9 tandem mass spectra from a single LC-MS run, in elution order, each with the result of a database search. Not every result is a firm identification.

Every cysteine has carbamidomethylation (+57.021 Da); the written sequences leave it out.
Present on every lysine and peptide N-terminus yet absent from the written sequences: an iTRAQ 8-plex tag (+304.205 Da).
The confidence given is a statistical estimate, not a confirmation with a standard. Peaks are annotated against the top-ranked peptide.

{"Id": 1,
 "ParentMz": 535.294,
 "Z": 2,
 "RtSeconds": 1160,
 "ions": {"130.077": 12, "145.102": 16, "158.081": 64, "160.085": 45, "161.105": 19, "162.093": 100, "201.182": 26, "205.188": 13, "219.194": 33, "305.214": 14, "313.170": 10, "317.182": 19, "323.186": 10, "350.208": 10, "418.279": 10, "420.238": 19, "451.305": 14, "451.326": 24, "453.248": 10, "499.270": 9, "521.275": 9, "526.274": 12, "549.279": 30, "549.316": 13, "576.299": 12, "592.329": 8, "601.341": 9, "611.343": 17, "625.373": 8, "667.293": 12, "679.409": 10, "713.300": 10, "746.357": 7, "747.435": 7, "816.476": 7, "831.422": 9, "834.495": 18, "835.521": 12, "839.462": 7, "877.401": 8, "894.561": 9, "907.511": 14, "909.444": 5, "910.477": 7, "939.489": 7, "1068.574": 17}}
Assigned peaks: none made
Ranking: unidentified

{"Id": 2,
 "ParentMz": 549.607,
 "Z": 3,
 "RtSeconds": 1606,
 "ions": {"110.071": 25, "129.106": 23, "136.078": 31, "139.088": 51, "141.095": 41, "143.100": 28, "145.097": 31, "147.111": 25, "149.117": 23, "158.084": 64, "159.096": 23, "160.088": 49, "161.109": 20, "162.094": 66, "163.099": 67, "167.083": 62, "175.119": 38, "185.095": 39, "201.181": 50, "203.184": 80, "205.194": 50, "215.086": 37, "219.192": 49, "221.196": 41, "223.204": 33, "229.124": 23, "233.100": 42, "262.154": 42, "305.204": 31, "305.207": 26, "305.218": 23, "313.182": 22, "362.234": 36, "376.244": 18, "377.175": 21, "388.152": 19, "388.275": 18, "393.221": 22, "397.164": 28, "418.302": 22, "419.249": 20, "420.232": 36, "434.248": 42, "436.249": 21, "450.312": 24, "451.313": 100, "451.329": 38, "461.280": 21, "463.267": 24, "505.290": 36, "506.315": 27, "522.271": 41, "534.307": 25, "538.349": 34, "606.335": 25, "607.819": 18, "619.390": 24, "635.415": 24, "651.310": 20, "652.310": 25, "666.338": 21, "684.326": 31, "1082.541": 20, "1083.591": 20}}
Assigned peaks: none made
Ranking: unknown

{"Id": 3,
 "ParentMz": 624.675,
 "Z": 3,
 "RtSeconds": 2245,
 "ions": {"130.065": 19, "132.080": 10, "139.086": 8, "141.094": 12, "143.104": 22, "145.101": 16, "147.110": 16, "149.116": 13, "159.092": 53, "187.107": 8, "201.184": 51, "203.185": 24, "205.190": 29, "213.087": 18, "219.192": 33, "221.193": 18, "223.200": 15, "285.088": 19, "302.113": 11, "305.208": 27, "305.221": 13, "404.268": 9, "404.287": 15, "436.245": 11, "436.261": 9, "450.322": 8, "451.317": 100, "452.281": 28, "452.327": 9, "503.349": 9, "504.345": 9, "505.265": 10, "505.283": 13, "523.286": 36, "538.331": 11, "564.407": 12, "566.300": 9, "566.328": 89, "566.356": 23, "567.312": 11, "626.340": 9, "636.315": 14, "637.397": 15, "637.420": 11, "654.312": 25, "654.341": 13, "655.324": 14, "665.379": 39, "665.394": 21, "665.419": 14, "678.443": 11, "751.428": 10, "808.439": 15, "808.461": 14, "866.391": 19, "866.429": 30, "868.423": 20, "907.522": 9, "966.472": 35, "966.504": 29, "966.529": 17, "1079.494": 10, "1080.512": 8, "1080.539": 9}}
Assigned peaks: none made
Ranking: unassigned

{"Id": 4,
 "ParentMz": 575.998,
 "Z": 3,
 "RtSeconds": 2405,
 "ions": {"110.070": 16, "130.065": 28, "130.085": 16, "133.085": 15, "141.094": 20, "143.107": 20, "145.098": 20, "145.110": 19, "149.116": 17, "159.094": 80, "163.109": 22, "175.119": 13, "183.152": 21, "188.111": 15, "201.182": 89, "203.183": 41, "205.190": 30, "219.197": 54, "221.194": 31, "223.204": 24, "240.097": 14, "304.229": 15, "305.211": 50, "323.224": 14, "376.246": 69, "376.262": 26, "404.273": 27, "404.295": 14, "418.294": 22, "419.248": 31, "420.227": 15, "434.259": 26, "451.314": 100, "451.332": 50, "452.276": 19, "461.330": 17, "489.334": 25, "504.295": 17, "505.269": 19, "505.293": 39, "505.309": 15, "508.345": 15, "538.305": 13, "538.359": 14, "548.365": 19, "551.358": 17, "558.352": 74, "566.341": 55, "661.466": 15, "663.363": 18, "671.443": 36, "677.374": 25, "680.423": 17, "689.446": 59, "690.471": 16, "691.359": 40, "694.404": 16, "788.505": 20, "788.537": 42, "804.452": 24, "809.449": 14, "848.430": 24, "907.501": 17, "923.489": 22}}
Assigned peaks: 451.314 [y1 +K]; 508.345 [y2 +G]; 680.423 [y4 +TA]; 434.259 [b1 +E]; 505.293 [b2 +A]; 691.359 [b3 +W]; 804.452 [b4 +I]; 159.094 [immonium W]; 305.211 [intact tag]
Ranking:
  EAWILETAGK | more likely than not, 80%
  other | less likely, 20%

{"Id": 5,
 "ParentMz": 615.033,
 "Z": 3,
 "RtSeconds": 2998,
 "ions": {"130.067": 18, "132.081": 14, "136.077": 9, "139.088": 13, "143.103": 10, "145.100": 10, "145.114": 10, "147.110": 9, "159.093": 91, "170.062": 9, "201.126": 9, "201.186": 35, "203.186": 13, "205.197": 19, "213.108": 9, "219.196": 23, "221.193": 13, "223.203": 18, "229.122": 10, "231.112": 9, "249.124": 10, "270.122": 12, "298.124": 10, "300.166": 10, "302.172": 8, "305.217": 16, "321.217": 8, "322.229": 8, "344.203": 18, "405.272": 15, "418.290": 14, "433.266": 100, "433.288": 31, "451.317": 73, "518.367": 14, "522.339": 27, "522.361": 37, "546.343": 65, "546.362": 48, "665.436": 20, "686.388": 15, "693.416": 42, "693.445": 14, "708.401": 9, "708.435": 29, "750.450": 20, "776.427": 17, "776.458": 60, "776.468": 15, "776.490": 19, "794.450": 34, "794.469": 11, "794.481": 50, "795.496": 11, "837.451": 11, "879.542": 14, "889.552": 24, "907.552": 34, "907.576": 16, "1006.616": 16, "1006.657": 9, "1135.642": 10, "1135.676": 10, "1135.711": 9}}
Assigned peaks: 451.317 [y1 +K]; 522.361 [y2 +A]; 708.435 [y3 +W]; 433.266 [b1 +Q]; 546.362 [b2 +L]; 693.416 [b3 +F]; 794.469 [b4 +T]; 907.552 [b5 +L]; 1006.616 [b6 +V]; 1135.676 [b7 +E]; 776.458 [b4-H2O]; 889.552 [b5-H2O]; 405.272 [a1]; 518.367 [a2]; 665.436 [a3]; 231.112 [int. FT-H2O]; 249.124 [int. FT]; 159.093 [immonium W]
Ranking:
  QLFTLVEWAK | almost certain, 99%
Mods: only the fixed ones
Molecular formula: C74[13C]14H139N19[15N]2O21
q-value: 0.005

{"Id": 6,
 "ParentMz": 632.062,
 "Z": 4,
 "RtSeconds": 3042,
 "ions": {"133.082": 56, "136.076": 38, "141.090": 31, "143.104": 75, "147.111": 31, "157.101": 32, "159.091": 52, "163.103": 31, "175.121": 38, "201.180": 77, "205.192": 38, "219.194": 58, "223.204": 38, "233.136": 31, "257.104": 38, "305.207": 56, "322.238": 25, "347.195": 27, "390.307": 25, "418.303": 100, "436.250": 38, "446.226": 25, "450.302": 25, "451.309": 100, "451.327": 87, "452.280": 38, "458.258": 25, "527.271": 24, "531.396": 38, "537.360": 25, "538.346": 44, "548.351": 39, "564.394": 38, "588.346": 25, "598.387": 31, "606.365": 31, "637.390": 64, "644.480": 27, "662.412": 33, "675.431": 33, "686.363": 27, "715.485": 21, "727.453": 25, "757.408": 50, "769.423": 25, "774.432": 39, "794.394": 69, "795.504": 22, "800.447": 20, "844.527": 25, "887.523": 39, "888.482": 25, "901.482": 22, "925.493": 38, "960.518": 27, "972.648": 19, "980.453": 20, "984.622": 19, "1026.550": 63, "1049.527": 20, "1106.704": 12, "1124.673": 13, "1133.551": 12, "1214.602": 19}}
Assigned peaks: none made
Ranking: not identified

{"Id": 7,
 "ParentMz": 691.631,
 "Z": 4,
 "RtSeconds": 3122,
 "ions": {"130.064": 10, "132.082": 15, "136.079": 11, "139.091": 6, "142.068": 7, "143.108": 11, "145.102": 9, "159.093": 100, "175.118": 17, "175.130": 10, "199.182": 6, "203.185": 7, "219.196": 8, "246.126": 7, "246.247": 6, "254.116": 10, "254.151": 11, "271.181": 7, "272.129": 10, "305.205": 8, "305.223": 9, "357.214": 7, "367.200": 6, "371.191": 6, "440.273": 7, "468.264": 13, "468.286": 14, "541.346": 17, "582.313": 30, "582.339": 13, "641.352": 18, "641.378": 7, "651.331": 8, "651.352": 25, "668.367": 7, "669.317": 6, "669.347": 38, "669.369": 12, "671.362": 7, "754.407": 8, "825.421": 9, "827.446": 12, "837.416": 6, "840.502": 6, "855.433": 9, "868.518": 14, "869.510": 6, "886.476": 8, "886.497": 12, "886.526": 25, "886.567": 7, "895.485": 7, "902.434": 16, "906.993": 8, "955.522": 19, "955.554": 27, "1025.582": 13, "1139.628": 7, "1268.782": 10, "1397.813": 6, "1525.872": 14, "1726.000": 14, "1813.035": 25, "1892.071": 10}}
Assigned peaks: none made
Ranking: no reliable match

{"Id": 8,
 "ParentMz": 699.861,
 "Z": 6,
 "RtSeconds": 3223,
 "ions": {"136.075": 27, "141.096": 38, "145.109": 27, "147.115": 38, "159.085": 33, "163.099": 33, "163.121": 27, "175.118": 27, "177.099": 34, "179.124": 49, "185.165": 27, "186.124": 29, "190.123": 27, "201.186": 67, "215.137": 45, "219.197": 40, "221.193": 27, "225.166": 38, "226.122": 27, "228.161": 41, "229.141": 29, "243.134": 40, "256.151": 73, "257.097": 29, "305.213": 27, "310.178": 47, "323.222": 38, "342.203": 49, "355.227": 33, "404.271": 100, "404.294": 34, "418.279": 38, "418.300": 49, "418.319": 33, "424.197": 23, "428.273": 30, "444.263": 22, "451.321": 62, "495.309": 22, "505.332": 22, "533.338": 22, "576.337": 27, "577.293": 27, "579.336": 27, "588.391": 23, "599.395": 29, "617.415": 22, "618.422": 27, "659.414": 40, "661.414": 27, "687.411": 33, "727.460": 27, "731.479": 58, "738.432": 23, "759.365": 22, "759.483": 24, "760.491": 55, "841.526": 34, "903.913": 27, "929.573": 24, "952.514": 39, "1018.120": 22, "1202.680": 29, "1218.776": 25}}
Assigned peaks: none made
Ranking: no peptide assigned

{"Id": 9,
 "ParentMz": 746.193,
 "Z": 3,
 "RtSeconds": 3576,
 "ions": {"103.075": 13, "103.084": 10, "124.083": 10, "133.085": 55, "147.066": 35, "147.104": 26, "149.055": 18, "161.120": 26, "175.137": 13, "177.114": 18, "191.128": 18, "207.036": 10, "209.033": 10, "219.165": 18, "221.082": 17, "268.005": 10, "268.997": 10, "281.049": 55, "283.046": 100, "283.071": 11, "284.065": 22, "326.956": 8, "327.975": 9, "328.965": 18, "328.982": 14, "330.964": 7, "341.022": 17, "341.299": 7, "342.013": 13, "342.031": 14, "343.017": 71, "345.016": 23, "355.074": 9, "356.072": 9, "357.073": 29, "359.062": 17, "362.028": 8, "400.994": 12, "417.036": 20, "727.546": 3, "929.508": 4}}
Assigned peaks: none made
Ranking: no confident match

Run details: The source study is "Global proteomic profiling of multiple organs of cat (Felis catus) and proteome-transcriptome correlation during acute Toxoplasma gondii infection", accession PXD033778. Sample from Felis catus. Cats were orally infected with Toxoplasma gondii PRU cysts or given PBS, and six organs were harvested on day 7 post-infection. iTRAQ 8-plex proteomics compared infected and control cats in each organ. The sample: time: 7 days post-infection. The proteins had been digested by trypsin. Acquisition instrument: TripleTOF 5600.